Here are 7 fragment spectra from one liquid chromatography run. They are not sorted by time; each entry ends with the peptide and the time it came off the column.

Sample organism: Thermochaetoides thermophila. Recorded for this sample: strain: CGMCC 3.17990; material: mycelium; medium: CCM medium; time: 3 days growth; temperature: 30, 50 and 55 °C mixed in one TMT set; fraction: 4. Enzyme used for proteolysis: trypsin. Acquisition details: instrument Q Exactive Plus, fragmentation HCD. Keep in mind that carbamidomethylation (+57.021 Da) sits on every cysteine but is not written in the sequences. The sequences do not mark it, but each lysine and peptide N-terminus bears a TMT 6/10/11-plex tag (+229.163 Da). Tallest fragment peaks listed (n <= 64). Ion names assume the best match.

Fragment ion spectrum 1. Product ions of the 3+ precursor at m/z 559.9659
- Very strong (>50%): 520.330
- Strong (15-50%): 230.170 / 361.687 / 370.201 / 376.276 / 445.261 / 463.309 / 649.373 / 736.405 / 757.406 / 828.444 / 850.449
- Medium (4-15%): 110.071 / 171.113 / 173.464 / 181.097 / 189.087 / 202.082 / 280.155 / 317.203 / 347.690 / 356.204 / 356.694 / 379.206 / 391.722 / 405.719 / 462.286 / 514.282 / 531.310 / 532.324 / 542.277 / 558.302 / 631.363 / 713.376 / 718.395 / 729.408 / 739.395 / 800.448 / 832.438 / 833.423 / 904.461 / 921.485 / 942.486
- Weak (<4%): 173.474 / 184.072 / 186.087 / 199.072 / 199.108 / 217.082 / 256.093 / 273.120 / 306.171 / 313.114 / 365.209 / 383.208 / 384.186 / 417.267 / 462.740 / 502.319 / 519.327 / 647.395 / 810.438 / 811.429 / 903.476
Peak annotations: y(1) = 376.276, y(2) = 463.309, y(3) = 520.330, y(4) = 649.373, y(5) = 736.405, y(6) = 850.449, y(7) = 921.485, b(1) = 317.203, b(2) = 445.261, b(5) = 757.406, b(6) = 828.444, b(7) = 942.486, y(3)-H2O = 502.319, y(4)-H2O = 631.363, y(5)-H2O = 718.395, y(6)-H2O = 832.438, y(6)-NH3 = 833.423, y(7)-H2O = 903.476, y(7)-NH3 = 904.461, b(3)-NH3 = 542.277, b(5)-H2O = 739.395, b(6)-H2O = 810.438, a(2) = 417.267, a(3) = 531.310, a(5) = 729.408, a(6) = 800.448, internal PT-CO = 171.113, internal PT-H2O = 181.097, internal NS-H2O = 184.072, internal AN = 186.087, internal SE-CO = 189.087, internal SE-H2O = 199.072, internal PT = 199.108, internal NS = 202.082, internal SE = 217.082, internal ANS = 273.120, internal NPTA = 384.186, tag ion = 230.170
Shortlist:
- SQNPTANSEGSK (0.99)
RT: 12.0 min

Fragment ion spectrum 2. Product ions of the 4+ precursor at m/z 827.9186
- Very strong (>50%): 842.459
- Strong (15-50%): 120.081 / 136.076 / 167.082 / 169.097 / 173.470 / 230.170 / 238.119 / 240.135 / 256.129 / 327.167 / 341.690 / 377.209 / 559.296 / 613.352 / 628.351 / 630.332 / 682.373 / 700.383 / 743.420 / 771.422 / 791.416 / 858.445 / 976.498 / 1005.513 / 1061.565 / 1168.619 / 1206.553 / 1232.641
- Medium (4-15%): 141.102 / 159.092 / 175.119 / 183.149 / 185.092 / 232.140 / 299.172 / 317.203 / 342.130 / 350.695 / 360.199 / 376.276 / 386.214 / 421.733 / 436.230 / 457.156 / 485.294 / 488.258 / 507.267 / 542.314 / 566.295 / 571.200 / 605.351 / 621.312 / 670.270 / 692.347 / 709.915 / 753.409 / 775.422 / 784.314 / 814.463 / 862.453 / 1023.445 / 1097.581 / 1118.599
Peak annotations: y(1) = 175.119, y(2) = 232.140, y(3) = 360.199, y(4) = 488.258, y(5) = 559.296, y(6) = 630.332, y(7) = 743.420, y(8) = 858.445, y(9) = 1005.513, y(10) = 1118.599, y(11) = 1232.641, b(1) = 317.203, b(3) = 485.294, b(4) = 542.314, b(5) = 613.352, b(6) = 700.383, b(7) = 771.422, b(8) = 842.459, b(11) = 1097.581, b(12) = 1168.619, b(6)-H2O = 682.373, b(7)-H2O = 753.409, a(8) = 814.463, internal PA-CO = 141.102, internal PS-H2O = 167.082, internal PA = 169.097, internal PS = 185.092, internal APS-H2O = 238.119, internal AAP = 240.135, internal APS = 256.129, internal SAAP = 327.167, internal PED = 342.130, internal PEDD = 457.156, internal PEDDN = 571.200, internal PEDDNV = 670.270, imm(F) = 120.081, tag ion = 230.170
Shortlist:
- SPAGASAAPSAAPAAPEDDNVNLFDLAAQQGR (0.99)
RT: 31.4 min

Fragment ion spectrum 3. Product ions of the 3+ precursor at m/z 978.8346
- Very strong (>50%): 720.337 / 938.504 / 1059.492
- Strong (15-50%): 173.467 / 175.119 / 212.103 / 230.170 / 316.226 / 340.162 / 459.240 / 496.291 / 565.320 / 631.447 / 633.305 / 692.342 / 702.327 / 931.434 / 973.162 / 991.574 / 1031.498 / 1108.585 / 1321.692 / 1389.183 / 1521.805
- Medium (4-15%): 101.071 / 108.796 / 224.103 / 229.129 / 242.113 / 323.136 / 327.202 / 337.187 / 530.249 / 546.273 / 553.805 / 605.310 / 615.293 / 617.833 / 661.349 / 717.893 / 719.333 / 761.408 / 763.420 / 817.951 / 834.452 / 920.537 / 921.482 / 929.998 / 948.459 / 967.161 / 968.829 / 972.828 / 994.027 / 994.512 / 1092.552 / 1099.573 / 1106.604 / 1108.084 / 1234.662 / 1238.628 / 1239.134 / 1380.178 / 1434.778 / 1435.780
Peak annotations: y(1) = 175.119, y(3) = 631.447, y(3)(2+) = 316.226, y(6) = 920.537, y(7) = 991.574, y(7)(2+) = 496.291, y(8) = 1106.604, y(8)(2+) = 553.805, y(9) = 1234.662, y(9)(2+) = 617.833, y(10) = 1321.692, y(10)(2+) = 661.349, y(11) = 1434.778, y(11)(2+) = 717.893, y(12) = 1521.805, y(12)(2+) = 761.408, y(13)(2+) = 817.951, y(16)(2+) = 938.504, y(19)(2+) = 1108.084, y(22)(2+) = 1238.628, b(3) = 459.240, b(4) = 546.273, b(5) = 633.305, b(6) = 720.337, b(8) = 931.434, b(9) = 1059.492, y(16)-NH3(2+) = 929.998, y(17)-NH3(2+) = 994.027, y(19)-NH3(2+) = 1099.573, b(5)-H2O = 615.293, b(6)-H2O = 702.327, a(5) = 605.310, a(6) = 692.342, a(9) = 1031.498, precursor-H2O(3+) = 972.828, precursor-NH3(3+) = 973.162, internal PN = 212.103, internal PGS-H2O = 224.103, internal PGS = 242.113, internal PNQ = 340.162, imm(Q) = 101.071, tag ion = 230.170, y(19)(2+) 13C = 1108.585, y(22)(2+) 13C = 1239.134, y(11) 13C = 1435.780
Shortlist:
- GGDSSSPNQPGSISLSQDASSDVKR (0.99)
RT: 19.9 min

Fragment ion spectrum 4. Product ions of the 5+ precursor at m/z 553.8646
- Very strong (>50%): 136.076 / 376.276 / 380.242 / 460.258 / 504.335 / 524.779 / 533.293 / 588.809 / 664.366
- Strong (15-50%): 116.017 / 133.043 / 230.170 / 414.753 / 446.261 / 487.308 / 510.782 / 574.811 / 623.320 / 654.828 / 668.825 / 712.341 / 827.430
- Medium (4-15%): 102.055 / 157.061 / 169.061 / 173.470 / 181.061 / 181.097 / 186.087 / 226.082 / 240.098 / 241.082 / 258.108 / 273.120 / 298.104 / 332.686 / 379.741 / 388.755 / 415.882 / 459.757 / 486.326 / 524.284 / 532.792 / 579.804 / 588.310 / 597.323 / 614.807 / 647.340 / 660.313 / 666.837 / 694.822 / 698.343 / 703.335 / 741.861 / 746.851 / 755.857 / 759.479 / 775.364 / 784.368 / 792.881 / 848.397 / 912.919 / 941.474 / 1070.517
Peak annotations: y(1) = 376.276, y(2) = 504.335, y(3) = 664.366, y(3)(2+) = 332.686, y(4) = 827.430, y(5) = 941.474, y(6) = 1070.517, b(3) = 759.479, b(3)(2+) = 380.242, b(4)(2+) = 460.258, b(5)(2+) = 524.779, b(6)(2+) = 588.809, b(7)(2+) = 668.825, b(8)(2+) = 712.341, b(9)(2+) = 755.857, b(10)(2+) = 784.368, b(11)(2+) = 848.397, b(12)(2+) = 912.919, y(2)-H2O = 486.326, y(2)-NH3 = 487.308, y(3)-NH3 = 647.340, b(6)-H2O(2+) = 579.804, b(7)-NH3(2+) = 660.313, b(8)-H2O(2+) = 703.335, b(9)-H2O(2+) = 746.851, b(10)-H2O(2+) = 775.364, internal GQ = 186.087, internal EQ-H2O = 240.098, internal EQ = 258.108, internal SGQ = 273.120, imm(E) = 102.055, imm(C(cam)) = 133.043, imm(Y) = 136.076, tag ion = 230.170
Shortlist:
- KGDCEQCSSGQENYCQK (0.99)
RT: 14.5 min

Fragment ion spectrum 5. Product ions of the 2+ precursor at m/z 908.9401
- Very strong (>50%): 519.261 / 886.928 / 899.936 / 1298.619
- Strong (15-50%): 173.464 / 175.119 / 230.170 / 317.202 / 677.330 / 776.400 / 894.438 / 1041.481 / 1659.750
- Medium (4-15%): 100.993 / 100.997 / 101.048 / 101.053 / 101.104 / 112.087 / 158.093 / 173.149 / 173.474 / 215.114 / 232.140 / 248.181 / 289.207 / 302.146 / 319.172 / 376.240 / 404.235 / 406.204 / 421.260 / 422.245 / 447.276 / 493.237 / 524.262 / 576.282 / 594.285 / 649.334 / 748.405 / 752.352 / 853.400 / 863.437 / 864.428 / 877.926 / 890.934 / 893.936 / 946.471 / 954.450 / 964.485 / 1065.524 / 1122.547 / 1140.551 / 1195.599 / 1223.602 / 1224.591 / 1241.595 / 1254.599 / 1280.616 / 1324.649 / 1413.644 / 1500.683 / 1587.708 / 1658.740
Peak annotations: y(1) = 175.119, y(2) = 232.140, y(3) = 319.172, y(4) = 406.204, y(5) = 493.237, y(6) = 594.285, y(8) = 752.352, y(9) = 853.400, y(10) = 954.450, y(11) = 1041.481, y(12) = 1140.551, y(13) = 1241.595, y(14) = 1298.619, y(15) = 1413.644, y(16) = 1500.683, b(1) = 317.202, b(2) = 404.235, b(3) = 519.261, b(4) = 576.282, b(5) = 677.330, b(6) = 776.400, b(7) = 863.437, b(8) = 964.485, b(9) = 1065.524, b(10) = 1122.547, b(11) = 1223.602, b(12) = 1324.649, y(1)-NH3 = 158.093, y(2)-NH3 = 215.114, y(3)-NH3 = 302.146, y(14)-H2O = 1280.616, b(8)-H2O = 946.471, a(1) = 289.207, a(2) = 376.240, a(5) = 649.334, a(6) = 748.405, a(11) = 1195.599, precursor-H2O(2+) = 899.936, imm(R-NH3) = 112.087, tag ion = 230.170
Shortlist:
- SSDGTVSTTGTTSSSGR (0.99)
RT: 10.7 min

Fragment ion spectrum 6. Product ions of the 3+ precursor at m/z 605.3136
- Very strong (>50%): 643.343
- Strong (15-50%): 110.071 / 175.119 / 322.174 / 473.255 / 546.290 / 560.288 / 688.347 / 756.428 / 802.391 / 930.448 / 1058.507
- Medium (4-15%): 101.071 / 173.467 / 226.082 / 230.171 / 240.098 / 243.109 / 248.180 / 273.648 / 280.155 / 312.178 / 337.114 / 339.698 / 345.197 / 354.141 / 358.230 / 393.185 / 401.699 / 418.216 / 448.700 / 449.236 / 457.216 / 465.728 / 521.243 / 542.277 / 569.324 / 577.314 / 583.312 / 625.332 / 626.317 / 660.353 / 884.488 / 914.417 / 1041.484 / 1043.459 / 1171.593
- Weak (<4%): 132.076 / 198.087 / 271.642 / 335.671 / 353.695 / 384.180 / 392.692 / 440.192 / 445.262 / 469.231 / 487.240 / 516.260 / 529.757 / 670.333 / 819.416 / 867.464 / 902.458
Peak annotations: y(1) = 175.119, y(2) = 312.178, y(3) = 449.236, y(4) = 546.290, y(4)(2+) = 273.648, y(5) = 643.343, y(5)(2+) = 322.174, y(6) = 756.428, y(7) = 884.488, b(1) = 345.197, b(2) = 473.255, b(3) = 560.288, b(4) = 688.347, b(5) = 802.391, b(6) = 930.448, b(7) = 1058.507, b(8) = 1171.593, y(5)-NH3 = 626.317, y(7)-NH3 = 867.464, b(3)-H2O = 542.277, b(4)-H2O = 670.333, b(7)-NH3 = 1041.484, a(2) = 445.262, a(4) = 660.353, a(6) = 902.458, internal QN = 243.109, internal PPHH = 469.231, imm(Q) = 101.071, imm(H) = 110.071, tag ion = 230.171
Shortlist:
- DQSQNQQLPPHHR (0.99)
RT: 8.4 min

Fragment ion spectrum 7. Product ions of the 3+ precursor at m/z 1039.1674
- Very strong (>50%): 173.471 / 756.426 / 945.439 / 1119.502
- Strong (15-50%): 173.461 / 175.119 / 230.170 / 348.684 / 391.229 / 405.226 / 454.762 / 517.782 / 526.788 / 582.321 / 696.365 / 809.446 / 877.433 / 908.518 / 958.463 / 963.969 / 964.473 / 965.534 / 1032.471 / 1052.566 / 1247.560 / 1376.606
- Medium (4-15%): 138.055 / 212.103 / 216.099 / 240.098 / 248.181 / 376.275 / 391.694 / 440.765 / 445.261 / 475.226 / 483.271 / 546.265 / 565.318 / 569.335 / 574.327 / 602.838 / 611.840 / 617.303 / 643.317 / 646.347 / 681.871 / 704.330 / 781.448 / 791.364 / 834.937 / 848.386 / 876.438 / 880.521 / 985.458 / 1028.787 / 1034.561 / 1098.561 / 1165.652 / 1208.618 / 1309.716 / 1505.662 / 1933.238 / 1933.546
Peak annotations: y(1) = 175.119, y(5) = 475.226, y(6) = 546.265, y(7) = 617.303, y(8) = 704.330, y(9) = 791.364, y(10) = 848.386, y(11) = 945.439, y(12) = 1032.471, y(13) = 1119.502, y(14) = 1247.560, y(15) = 1376.606, b(2) = 445.261, b(3) = 582.321, b(4) = 696.365, b(4)(2+) = 348.684, b(5) = 809.446, b(5)(2+) = 405.226, b(6) = 908.518, b(6)(2+) = 454.762, b(7) = 965.534, b(7)(2+) = 483.271, b(8) = 1052.566, b(8)(2+) = 526.788, b(9) = 1165.652, b(10)(2+) = 611.840, b(11) = 1309.716, b(8)-H2O = 1034.561, b(8)-H2O(2+) = 517.782, b(9)-H2O(2+) = 574.327, b(10)-H2O(2+) = 602.838, b(11)-H2O(2+) = 646.347, b(12)-H2O(2+) = 681.871, a(5) = 781.448, a(6) = 880.521, internal QS = 216.099, tag ion = 230.170
Shortlist:
- SQHNLVGSIGSAGSSGAEQSSPGSSAAGGGER (0.99)
RT: 17.9 min